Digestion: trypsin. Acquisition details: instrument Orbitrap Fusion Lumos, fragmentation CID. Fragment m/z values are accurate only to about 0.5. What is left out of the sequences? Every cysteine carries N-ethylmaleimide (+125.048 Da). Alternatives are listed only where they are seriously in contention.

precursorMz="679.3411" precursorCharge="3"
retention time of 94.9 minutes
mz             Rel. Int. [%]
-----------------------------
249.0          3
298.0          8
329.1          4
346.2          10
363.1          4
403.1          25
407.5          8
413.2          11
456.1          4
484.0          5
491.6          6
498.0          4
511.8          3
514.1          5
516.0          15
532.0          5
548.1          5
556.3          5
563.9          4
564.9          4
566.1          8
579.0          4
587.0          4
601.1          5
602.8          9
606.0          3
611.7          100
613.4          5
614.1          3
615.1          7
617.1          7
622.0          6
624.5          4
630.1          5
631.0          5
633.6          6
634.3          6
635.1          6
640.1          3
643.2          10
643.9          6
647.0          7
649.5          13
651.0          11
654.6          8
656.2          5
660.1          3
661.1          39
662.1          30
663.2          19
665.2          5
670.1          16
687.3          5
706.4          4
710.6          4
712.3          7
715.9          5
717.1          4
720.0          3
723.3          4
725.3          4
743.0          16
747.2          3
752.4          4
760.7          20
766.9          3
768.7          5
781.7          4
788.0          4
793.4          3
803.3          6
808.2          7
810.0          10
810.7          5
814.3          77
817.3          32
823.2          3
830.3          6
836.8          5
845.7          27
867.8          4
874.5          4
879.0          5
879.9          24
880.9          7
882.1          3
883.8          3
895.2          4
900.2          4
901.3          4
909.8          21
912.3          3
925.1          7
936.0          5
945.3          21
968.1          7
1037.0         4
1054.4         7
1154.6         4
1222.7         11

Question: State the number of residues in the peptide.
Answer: The peptide has 18 residues.

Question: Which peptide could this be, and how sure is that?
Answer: HLYESLAPAEDFFIGQAK, confident, 99%

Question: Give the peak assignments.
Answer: y(3) = 346.2, y(4) = 403.1, y(5) = 516.0, y(7) = 810.0, y(9) = 1054.4, y(11) = 1222.7, y(11)++ = 611.7, b(5) = 630.1, b(7) = 814.3, b(7)++ = 407.5, b(13)++ = 760.7, b(14)++ = 817.3, b(15)++ = 845.7, b(16)++ = 909.8, b(17)++ = 945.3, y(11)-H2O++ = 602.8

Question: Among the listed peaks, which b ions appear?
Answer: b5, b7, b13, b14, b15, b16 and b17.

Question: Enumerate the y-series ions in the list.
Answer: y3, y4, y5, y7, y9 and y11.

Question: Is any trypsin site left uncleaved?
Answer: None present.